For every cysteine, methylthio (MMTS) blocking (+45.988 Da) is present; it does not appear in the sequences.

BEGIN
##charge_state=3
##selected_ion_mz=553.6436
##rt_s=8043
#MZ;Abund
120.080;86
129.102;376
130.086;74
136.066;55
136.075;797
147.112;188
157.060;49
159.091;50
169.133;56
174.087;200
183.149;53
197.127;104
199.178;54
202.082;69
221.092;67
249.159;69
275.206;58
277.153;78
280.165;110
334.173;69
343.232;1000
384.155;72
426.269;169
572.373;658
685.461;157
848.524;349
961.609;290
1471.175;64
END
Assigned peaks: y1-18 = 129.102; y1-17 = 130.086; Imm-Y = 136.075; y1 = 147.112; a2 = 174.087; b2 = 202.082; int. YG = 221.092; int. YI-28 = 249.159; y2 = 275.206; int. YI = 277.153; int. GYI = 334.173; y6^2 = 343.232; int. YGY = 384.155; int. PSLK = 426.269; y5 = 572.373; y6 = 685.461; y7 = 848.524; y8 = 961.609
ID: NSYGYIIYLPSLKK, probability 0.99
Modifications: none
Molecular formula: C80H123N17O21
Precursor mass error: +0.6 ppm
Explained intensity: 87%
Bonds covered: 7 of 13
Order not fixed by the main ion series: N1-S2, Y3-I6, P10-L12

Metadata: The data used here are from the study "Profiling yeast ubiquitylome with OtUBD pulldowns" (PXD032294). Source organism: Saccharomyces cerevisiae. Sample conditions: material: whole cell lysate, affinity pulldown eluate; medium: YPD; time: mid-exponential phase. The protease used was trypsin. The mass spectrometer was Q Exactive.